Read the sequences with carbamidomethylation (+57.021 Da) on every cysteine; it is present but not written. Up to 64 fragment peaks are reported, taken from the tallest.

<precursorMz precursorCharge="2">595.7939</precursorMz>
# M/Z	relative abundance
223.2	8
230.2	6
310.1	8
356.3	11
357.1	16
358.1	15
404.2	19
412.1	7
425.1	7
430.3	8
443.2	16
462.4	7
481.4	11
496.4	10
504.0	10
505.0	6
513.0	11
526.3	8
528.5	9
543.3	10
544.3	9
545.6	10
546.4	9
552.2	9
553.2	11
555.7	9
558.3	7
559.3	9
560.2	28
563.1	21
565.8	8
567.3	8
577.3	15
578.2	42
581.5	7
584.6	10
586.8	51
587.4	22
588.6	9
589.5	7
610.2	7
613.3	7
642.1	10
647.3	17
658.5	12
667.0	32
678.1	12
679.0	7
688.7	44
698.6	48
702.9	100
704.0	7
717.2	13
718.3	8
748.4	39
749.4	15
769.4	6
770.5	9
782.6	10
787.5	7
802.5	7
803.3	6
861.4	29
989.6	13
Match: NSGALTSGVHTF
Confidence in the match: 99%
Calculated monoisotopic mass: 1189.5728 Da
Mass error: +0.4 ppm
Explained intensity: 27%
Bond coverage: 6 of 11
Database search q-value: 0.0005
Stretches of unproven order: N1-S2, G3-A4, G8-V9, H10-F12
Explained peaks:
404.2 → y3
425.1 → b5-H2O
443.2 → b5
526.3 → b6-H2O
560.2 → y5
586.8 → p-H2O²⁺
613.3 → b7-H2O
647.3 → y6
748.4 → y7
749.4 → y7 isotope
769.4 → b9-H2O
787.5 → b9
861.4 → y8
989.6 → y10

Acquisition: The sample material stems from Homo sapiens. Conditions of this sample: method: Orbitrap Fusion Lumos, chymotrypsin digest, CID. Proteolysis was carried out with chymotrypsin. The data were collected using CID fragmentation. Low-resolution MS/MS; allow 0.5 m/z on fragment masses.